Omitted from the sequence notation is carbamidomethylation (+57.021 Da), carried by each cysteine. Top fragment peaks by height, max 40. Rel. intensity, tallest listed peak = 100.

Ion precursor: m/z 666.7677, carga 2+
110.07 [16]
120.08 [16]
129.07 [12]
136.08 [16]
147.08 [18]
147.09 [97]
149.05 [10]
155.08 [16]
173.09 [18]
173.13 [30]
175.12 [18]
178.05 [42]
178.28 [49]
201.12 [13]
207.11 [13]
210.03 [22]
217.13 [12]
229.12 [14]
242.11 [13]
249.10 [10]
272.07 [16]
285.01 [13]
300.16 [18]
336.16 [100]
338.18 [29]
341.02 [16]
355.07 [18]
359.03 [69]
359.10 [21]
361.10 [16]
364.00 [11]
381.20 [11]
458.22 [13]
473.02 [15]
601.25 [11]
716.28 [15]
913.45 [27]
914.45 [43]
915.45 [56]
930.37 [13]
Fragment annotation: 175.12: y1 | 601.25: y4 | 716.28: y5 | 930.37: y7 | 272.07: b2-H2O | 110.07: H immonium
Suggested sequence: ECLDVDECHR
Est. probability: 0.80
Competing matches: none in contention

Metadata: The biological source of the sample is Homo sapiens. Sample details: material: conditioned medium; strain: follower subpopulation. Proteins were digested with trypsin. Data were collected with HCD fragmentation on Thermo Orbitrap Fusion Lumos Tribrid.